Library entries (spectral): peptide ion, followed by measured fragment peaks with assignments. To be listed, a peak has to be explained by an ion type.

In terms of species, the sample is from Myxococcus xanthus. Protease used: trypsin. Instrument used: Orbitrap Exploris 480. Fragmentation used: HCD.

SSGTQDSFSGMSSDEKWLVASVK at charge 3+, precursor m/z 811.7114
269.125(86) <int GTQ-H2O>
287.135(148) <int GTQ>
315.130(186) <b4-H2O>
333.141(194) <b4>
333.212(147) <y3>
404.250(216) <y4>
443.189(118) <b5-H2O>
503.319(120) <y5>
576.224(75) <b6>
616.402(125) <y6>
674.858(158) <y12^2>
768.890(293) <y14^2>
805.712(241) <precursor-H2O^3>
885.940(371) <y16^2>
929.457(650) <y17^2>
977.963(107) <y18-H2O^2>
986.970(999) <y18^2>
1042.492(367) <y19-NH3^2>
1051.002(426) <y19^2>
1101.529(110) <y20^2>
1130.036(255) <y21^2>
1174.639(69) <y10>
1261.679(97) <y11>
1348.708(177) <y12>
1536.771(78) <y14>
1623.797(78) <y15>
Confidence in the match: firm